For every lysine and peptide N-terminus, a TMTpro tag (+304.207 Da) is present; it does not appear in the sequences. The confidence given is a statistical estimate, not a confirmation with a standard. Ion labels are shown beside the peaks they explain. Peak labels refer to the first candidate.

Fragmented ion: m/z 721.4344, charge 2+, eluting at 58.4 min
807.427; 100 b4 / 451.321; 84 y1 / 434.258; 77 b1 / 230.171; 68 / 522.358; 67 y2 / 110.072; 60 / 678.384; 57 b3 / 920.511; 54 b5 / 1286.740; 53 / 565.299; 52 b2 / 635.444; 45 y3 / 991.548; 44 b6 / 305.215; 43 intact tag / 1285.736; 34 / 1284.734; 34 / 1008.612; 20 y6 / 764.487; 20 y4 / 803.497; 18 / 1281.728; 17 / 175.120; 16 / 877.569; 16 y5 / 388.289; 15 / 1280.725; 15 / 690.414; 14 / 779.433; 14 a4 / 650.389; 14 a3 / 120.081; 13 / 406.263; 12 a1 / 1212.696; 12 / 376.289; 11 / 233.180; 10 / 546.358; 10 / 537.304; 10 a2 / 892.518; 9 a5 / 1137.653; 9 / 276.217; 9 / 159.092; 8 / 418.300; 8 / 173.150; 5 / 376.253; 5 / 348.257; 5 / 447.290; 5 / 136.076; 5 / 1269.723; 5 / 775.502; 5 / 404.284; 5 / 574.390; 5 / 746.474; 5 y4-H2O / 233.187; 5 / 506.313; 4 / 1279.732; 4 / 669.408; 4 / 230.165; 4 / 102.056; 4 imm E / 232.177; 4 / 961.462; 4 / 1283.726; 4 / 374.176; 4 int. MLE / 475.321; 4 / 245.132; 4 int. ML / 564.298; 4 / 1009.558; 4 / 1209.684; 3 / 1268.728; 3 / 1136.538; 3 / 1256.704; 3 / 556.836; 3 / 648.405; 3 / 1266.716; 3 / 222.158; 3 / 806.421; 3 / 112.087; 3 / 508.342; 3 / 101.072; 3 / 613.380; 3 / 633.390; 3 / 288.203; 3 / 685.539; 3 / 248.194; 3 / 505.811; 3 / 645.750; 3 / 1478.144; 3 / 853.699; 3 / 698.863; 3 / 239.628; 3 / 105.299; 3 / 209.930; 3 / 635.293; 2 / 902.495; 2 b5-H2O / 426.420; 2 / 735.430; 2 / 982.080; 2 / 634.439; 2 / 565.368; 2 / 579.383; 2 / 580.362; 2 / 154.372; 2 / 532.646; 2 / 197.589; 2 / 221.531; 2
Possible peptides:
* EMLELAK (0.99)
Theoretical neutral mass: 1440.8507 Da; Matched intensity: 55%; Cleavages seen: 6 of 6; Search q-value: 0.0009; Protein's organism: Mus musculus; Residues the ladder does not order: none

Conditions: Organism(s): Mus musculus. Recorded for this sample: material: heart tissue; fraction: 40. The digestion used trypsin. Precursors were fragmented using HCD; instrument: Q Exactive HF.